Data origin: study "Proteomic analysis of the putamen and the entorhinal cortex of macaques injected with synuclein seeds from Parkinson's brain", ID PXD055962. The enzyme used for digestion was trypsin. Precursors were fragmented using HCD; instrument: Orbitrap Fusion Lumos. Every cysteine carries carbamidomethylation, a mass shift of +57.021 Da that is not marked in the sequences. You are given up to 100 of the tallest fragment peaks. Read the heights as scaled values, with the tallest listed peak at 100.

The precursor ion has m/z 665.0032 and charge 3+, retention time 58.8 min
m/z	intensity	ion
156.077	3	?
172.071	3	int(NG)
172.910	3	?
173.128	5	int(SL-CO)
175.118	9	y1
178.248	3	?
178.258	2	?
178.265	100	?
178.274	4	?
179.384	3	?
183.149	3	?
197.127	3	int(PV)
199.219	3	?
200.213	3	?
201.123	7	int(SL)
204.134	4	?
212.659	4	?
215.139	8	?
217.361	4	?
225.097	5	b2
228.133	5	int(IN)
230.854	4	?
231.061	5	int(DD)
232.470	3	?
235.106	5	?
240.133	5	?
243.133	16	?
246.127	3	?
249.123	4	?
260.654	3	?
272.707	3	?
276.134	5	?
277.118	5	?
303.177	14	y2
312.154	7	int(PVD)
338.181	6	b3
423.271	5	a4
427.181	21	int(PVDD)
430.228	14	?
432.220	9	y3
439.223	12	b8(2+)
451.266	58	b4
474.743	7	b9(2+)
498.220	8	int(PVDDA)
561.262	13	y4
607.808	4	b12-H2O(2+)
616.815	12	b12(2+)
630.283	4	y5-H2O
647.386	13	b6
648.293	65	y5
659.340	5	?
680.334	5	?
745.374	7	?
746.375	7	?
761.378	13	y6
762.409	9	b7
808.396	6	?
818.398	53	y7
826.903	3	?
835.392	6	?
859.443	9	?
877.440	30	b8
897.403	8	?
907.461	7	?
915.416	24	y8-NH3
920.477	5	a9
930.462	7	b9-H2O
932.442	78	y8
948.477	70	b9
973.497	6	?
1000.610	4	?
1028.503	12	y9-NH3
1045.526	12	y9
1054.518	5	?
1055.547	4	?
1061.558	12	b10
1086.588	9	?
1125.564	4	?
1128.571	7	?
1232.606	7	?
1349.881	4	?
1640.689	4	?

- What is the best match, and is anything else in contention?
  1) HSLLPVDDAINGLSEEQR: 99%

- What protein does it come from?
  Isovaleryl-CoA dehydrogenase, mitochondrial (IVD, A0A096NTG2, Papio anubis), residues 33 to 50.